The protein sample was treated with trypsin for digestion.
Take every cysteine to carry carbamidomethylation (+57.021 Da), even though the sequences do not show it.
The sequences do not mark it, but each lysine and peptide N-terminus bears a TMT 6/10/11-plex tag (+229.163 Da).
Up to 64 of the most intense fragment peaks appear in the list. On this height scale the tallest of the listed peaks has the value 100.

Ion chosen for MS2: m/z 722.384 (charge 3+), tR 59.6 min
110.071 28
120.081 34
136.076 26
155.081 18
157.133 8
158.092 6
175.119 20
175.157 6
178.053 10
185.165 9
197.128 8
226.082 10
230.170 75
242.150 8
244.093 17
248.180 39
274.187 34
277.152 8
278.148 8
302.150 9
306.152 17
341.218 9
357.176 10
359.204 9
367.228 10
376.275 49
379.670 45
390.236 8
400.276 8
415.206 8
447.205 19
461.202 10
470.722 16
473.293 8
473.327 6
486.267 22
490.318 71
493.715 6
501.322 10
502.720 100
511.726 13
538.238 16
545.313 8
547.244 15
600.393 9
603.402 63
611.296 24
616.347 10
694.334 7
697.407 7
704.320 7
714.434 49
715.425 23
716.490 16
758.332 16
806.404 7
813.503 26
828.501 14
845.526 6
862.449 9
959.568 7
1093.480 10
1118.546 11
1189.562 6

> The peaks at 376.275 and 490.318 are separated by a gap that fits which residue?
The residue matching the gap of 114.043 is asparagine (N), residue mass 114.043.

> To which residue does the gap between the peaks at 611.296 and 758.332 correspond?
The gap equals 147.036 and corresponds to methionine (M) with oxidation, which has a residue mass of 147.035.

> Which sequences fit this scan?
HEDM[Oxidation]YTAINELINK (confidence 99%)

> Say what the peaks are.
110.071: immonium H
136.076: immonium Y
226.082: NE-H2O internal
230.170: intact tag
244.093: NE internal
306.152: b3++
341.218: LIN internal
357.176: INE internal
367.228: b1+
376.275: y1+
379.670: b4++
461.202: b5++
473.293: y2-NH3+
490.318: y2+
502.720: b6-H2O++
511.726: b6++
538.238: b7-H2O++
547.244: b7++
603.402: y3+
611.296: b3+
694.334: b4-CH4SO+
716.490: y4+
758.332: b4+
828.501: y5-NH3+
845.526: y5+
959.568: y6+
1093.480: b7+

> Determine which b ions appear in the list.
b1, b3, b4, b5, b6 and b7.